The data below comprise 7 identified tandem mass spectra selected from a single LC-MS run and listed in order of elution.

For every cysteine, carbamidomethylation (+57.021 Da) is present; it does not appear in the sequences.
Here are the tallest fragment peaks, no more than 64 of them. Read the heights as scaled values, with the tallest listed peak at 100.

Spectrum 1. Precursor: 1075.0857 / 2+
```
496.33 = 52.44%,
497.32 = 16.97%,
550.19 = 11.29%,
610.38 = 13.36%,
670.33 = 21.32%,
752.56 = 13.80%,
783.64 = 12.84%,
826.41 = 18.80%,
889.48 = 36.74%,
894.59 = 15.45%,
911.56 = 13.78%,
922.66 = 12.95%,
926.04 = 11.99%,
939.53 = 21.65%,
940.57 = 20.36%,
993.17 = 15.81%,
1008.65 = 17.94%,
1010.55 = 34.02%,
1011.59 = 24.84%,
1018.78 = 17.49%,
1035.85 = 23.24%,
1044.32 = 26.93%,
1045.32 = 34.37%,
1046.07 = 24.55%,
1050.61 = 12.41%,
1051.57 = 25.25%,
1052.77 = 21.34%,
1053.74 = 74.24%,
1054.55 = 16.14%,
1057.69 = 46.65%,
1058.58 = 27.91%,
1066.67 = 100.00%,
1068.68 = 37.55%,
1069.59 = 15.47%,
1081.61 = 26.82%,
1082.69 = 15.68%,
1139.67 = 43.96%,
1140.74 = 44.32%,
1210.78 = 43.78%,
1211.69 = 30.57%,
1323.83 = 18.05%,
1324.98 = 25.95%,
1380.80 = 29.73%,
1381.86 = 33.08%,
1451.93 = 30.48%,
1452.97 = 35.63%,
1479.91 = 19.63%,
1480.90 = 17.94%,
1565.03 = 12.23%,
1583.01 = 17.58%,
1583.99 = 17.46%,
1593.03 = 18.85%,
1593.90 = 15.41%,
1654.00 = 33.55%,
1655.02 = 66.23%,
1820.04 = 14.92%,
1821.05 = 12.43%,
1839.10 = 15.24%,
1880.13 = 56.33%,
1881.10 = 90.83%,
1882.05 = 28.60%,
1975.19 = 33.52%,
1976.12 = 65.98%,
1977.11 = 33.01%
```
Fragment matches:
496.33,b4+
497.32,b4+ isotope
670.33,y6+ or a6+
752.56,b7-NH3+
783.64,y7+
826.41,b8+
911.56,a9+
922.66,b9-NH3+
939.53,b9+
1010.55,b10+
1011.59,b10+ isotope
1018.78,y20++
1050.61,y10-H2O+
1051.57,y10-NH3+
1068.68,y10+
1069.59,y10+ isotope
1081.61,b11+
1082.69,b11+ isotope
1139.67,y11+
1210.78,y12+
1211.69,y12+ isotope
1323.83,y13+
1380.80,y14+
1451.93,y15+
1479.91,b15+
1480.90,b15+ isotope
1583.01,y16+
1583.99,y16+ isotope
1593.03,b16+
1593.90,b16+ isotope
1654.00,y17+
1820.04,b19-H2O+
1880.13,y19+
1975.19,b20+
Assignment: IRPEAMAGLAAPTSILGTSHR
Est. probability: 99%
Could also be: nothing close
Modified residues: none
Theoretical neutral mass: 2148.1474 Da
Mass error: +4.4 ppm
Explained intensity: 45%
Backbone bonds with an ion: 14 of 20
Measured neutral mass: 2148.157 Da

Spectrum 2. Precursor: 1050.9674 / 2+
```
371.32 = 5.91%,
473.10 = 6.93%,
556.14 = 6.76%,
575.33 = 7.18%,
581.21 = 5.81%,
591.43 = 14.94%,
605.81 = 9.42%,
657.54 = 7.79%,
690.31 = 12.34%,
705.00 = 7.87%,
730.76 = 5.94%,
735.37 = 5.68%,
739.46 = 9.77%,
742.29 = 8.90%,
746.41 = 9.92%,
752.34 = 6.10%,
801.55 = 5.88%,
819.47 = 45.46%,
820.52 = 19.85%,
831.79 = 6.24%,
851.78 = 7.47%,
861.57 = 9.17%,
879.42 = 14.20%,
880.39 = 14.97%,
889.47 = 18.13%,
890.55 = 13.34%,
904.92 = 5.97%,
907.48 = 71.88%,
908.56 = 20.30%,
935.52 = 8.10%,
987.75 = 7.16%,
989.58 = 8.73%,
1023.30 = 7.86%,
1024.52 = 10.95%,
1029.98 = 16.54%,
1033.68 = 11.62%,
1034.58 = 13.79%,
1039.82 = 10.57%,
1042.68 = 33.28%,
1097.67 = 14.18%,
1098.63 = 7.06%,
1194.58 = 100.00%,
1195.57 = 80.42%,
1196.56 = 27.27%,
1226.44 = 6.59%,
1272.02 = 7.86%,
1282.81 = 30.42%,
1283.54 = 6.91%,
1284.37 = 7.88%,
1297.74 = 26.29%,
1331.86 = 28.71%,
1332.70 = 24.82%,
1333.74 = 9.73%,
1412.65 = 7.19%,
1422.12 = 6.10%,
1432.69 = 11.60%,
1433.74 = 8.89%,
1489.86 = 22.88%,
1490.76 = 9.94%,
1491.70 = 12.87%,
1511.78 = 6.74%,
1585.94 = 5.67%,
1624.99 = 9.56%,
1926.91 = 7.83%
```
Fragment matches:
591.43,y4+
657.54,y10-H2O++
690.31,y5+
742.29,a7+
752.34,b7-H2O+
819.47,y6+
820.52,y6+ isotope
879.42,a8+
889.47,b8-H2O+
890.55,b8-H2O+ isotope
907.48,b8+
908.56,b8+ isotope
1097.67,y8+
1098.63,y8+ isotope
1194.58,y9+
1195.57,y9+ isotope
1282.81,b11+
1331.86,y10+
1332.70,y10+ isotope
1432.69,y11+
1433.74,y11+ isotope
1489.86,y12+
1490.76,y12+ isotope
1926.91,b16+
Assignment: FFSTEGTHPYDEVTWER
Est. probability: 99%
Could also be: nothing close
Modified residues: none
Theoretical neutral mass: 2099.9225 Da
Mass error: -1.1 ppm
Explained intensity: 60%
Backbone bonds with an ion: 9 of 16
Measured neutral mass: 2099.920 Da

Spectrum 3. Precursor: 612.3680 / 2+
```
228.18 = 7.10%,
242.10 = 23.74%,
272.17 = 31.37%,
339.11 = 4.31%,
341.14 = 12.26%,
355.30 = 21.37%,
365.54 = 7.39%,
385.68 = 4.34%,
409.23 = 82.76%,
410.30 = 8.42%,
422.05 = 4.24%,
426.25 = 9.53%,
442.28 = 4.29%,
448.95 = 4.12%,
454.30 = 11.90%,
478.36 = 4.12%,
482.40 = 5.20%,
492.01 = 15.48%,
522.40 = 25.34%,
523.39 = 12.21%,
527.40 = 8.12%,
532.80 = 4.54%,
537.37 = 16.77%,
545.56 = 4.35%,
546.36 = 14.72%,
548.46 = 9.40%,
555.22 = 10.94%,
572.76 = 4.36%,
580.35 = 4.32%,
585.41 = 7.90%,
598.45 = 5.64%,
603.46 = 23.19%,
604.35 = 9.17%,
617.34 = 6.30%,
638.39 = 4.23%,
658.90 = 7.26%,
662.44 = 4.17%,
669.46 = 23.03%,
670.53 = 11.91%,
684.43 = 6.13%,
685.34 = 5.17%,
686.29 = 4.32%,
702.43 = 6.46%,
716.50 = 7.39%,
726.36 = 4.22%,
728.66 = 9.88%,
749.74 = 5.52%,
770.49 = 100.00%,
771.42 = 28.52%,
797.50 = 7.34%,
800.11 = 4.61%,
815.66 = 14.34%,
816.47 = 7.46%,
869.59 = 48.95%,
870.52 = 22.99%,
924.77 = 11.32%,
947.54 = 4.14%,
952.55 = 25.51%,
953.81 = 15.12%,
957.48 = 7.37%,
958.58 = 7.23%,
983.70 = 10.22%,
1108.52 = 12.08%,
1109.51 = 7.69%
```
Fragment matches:
242.10,b3+
272.17,y2+
355.30,b4+
409.23,y3+
410.30,y3+ isotope
426.25,y7-H2O++ or a5+
454.30,b5+
492.01,y8++
522.40,y4+
527.40,a6+
537.37,b6-H2O+
548.46,y9++
603.46,precursor-H2O++
669.46,y5+
670.53,y5+ isotope
684.43,b7-H2O+
702.43,b7+
770.49,y6+
771.42,y6+ isotope
797.50,b8-H2O+
815.66,b8+
816.47,b8+ isotope
869.59,y7+
870.52,y7+ isotope
952.55,b9+
Assignment: GAILVTFLHPR
Est. probability: 99%
Could also be: nothing close
Modified residues: none
Theoretical neutral mass: 1222.7186 Da
Mass error: +2.3 ppm
Explained intensity: 68%
Backbone bonds with an ion: 8 of 10
Measured neutral mass: 1222.721 Da

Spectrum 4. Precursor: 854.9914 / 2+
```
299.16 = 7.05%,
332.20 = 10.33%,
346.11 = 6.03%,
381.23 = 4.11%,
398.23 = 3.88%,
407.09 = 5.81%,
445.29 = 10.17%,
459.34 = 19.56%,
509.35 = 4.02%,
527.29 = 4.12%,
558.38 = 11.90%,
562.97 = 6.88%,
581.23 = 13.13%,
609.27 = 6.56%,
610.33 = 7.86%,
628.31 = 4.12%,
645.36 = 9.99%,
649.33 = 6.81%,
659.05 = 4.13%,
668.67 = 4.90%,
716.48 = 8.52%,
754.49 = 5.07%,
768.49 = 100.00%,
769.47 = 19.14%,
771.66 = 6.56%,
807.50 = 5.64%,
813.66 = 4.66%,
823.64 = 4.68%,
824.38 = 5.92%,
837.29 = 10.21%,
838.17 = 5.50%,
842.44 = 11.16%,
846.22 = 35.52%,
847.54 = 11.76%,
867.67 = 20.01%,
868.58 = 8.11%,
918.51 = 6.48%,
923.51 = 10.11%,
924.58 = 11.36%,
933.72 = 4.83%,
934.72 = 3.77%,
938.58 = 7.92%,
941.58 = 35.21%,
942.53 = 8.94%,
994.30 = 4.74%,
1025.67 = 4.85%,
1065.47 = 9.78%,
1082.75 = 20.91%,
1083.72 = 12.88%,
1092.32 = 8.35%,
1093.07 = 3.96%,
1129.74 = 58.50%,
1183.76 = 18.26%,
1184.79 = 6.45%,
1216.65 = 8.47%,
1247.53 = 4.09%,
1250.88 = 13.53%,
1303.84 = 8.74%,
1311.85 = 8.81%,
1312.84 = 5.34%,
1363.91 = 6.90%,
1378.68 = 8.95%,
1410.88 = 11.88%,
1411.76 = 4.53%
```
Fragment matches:
299.16,b3+
346.11,y3+
381.23,b4-NH3+
398.23,b4+
459.34,y4+
509.35,b5-NH3+
558.38,y5+
609.27,b6-H2O+
610.33,b6-NH3+
754.49,b8-NH3+
768.49,y7+
769.47,y7+ isotope
842.44,b9+
846.22,precursor-H2O++
867.67,y8+
868.58,y8+ isotope
923.51,b10-H2O+
924.58,b10-NH3+
938.58,y9+
941.58,b10+
942.53,b10+ isotope
1025.67,y10+
1082.75,y11+
1083.72,y11+ isotope
1183.76,y12+
1184.79,y12+ isotope
1250.88,b13+
1311.85,y13+
1312.84,y13+ isotope
1363.91,b14+
1410.88,y14+
1411.76,y14+ isotope
Assignment: QAVVQTGSAVPLVLGNR
Est. probability: 99%
Could also be: nothing close
Modified residues: none
Theoretical neutral mass: 1707.9632 Da
Mass error: +3.0 ppm
Explained intensity: 63%
Backbone bonds with an ion: 11 of 16
Measured neutral mass: 1707.968 Da

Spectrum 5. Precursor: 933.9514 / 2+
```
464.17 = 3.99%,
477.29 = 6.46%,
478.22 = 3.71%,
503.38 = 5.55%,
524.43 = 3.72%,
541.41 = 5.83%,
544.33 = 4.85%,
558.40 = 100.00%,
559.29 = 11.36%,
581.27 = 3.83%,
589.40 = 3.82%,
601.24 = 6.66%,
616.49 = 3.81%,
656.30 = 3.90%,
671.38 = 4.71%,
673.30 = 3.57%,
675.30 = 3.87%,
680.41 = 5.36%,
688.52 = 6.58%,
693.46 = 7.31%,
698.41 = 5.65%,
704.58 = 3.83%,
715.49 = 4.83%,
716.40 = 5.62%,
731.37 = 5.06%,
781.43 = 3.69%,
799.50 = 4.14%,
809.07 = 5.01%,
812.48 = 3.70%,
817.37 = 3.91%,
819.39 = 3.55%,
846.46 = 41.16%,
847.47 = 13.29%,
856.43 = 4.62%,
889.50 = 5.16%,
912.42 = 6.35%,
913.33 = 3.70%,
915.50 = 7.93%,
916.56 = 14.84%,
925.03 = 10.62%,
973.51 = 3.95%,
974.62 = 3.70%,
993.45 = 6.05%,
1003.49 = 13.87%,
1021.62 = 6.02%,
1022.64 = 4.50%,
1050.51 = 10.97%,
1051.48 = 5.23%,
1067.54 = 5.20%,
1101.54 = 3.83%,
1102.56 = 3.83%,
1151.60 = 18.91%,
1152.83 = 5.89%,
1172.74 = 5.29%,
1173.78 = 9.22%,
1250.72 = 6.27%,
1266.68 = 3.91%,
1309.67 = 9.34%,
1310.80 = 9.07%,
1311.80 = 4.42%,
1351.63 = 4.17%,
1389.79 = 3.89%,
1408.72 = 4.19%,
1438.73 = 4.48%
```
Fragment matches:
589.40,a6+
688.52,a7+
698.41,b7-H2O+
716.40,b7+
731.37,y6-H2O+
799.50,b8-H2O+
846.46,y7+
847.47,y7+ isotope
856.43,b9-H2O+
925.03,precursor-H2O++
993.45,y8+
1003.49,b10-H2O+
1021.62,b10+
1022.64,b10+ isotope
1050.51,y9+
1051.48,y9+ isotope
1151.60,y10+
1250.72,y11+
1351.63,y12+
1389.79,b13-H2O+
1438.73,y13+
Assignment: VTEVSTVTGFPECLDGR
Est. probability: 90%
Could also be: nothing close
Modified residues: only the fixed ones
Theoretical neutral mass: 1865.8829 Da
Mass error: +2.8 ppm
Explained intensity: 36%
Backbone bonds with an ion: 7 of 16
Measured neutral mass: 1865.888 Da

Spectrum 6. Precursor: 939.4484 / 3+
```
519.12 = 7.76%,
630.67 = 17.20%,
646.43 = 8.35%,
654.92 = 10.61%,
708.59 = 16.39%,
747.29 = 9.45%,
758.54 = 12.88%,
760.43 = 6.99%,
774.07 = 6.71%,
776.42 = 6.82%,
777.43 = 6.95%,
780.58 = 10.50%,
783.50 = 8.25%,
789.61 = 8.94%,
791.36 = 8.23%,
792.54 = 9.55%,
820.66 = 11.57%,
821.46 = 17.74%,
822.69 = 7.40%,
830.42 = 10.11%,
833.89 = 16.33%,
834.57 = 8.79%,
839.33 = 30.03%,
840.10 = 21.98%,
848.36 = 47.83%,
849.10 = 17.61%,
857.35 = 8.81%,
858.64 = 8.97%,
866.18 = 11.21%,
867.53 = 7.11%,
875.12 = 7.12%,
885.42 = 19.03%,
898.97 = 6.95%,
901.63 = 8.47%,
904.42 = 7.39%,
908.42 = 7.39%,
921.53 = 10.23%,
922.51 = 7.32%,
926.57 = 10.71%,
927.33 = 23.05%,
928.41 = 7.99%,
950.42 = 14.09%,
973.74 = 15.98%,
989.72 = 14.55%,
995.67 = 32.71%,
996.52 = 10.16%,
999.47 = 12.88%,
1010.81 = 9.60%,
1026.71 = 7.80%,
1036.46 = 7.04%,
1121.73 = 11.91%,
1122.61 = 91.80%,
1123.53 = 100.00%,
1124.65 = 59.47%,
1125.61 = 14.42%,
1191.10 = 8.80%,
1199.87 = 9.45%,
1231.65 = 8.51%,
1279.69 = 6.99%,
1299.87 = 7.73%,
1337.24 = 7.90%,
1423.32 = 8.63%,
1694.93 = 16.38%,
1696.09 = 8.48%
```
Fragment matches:
654.92,b12++
708.59,y6+
789.61,y15-H2O++
791.36,b15++
792.54,a7+
820.66,b7+
821.46,y7-H2O+
839.33,y7+
848.36,b16++
901.63,b8-H2O+ or y25+++
908.42,y8-H2O+
926.57,y8+
989.72,b19++
1122.61,y10+
1694.93,b16+
1696.09,b16+ isotope
Assignment: NHQVDLLVNTSSSEGIPVSMMEAMAR
Est. probability: 90%
Could also be: nothing close
Modified residues: none
Theoretical neutral mass: 2815.3303 Da
Mass error: -2.5 ppm
Explained intensity: 32%
Backbone bonds with an ion: 7 of 25
Measured neutral mass: 2815.323 Da

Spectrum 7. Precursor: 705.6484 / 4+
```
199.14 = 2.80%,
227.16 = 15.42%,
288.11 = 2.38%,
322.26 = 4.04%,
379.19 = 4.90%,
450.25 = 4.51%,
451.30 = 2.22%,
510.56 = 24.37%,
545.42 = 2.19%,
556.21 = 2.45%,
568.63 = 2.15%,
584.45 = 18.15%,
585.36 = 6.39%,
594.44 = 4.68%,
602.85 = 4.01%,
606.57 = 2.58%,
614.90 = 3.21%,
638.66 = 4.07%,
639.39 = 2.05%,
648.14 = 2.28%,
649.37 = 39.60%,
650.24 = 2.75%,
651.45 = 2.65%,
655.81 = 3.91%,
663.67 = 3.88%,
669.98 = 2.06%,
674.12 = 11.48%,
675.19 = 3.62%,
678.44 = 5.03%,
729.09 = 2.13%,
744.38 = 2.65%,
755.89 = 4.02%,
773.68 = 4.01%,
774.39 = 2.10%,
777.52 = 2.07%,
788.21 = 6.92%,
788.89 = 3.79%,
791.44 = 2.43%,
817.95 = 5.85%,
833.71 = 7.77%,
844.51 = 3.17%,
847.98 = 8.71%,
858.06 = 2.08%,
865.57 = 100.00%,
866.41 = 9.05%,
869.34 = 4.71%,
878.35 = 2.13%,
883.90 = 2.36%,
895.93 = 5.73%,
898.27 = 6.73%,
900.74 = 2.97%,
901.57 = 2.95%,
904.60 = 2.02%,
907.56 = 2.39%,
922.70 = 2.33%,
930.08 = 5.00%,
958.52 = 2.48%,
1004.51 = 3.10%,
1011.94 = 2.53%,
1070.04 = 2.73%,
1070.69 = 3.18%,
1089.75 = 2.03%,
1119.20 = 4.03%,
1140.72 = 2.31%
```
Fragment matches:
199.14,a2+
227.16,b2+
288.11,y2+
510.56,y9++
678.44,b6+
791.44,b7+
865.57,y22+++
958.52,y16++
Assignment: LLPILQILSDWQQHDPHVLVEGLR
Est. probability: 90%
Could also be: nothing close
Modified residues: none
Theoretical neutral mass: 2818.5494 Da
Mass error: +5.4 ppm
Explained intensity: 37%
Backbone bonds with an ion: 6 of 23
Measured neutral mass: 2818.564 Da

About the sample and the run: The biological source of the sample is Cutibacterium granulosum DSM 20700. The protease used was trypsin. The instrument was Orbitrap Fusion Lumos, and the fragmentation method was CID. Fragment m/z values are accurate only to about 0.5.